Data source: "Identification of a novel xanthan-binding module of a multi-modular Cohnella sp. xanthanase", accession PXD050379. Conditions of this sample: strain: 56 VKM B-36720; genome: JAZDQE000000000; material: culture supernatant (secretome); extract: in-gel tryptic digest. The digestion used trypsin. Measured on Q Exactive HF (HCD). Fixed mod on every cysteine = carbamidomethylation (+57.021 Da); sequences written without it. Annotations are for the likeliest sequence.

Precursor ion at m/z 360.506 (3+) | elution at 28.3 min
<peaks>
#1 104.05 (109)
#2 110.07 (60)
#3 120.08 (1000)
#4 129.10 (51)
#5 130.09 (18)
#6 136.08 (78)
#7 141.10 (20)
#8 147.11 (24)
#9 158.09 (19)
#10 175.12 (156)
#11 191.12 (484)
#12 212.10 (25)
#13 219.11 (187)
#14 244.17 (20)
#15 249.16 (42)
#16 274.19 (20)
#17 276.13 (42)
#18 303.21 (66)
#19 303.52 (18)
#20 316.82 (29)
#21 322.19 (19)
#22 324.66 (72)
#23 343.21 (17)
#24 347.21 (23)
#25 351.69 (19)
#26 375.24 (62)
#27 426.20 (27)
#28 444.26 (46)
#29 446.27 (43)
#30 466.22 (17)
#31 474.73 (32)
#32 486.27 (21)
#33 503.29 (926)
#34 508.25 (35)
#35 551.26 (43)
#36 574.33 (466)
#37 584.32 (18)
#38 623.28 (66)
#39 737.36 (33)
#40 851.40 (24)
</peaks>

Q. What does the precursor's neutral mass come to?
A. The calculation (m/z − 1.00728) × 3 returns 1078.496 Da.

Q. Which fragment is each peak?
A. 120.08 [immonium F] | 175.12 [y1+] | 104.05 [immonium M] | 303.21 [y2+] | 737.36 [y6+] | 474.73 [y8++] | 316.82 [y8+++] | 426.20 [y7++] | 851.40 [y7+] | 158.09 [y1-NH3+] | 466.22 [y8-NH3++]

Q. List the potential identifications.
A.
1. MPNGDFDKR	0.95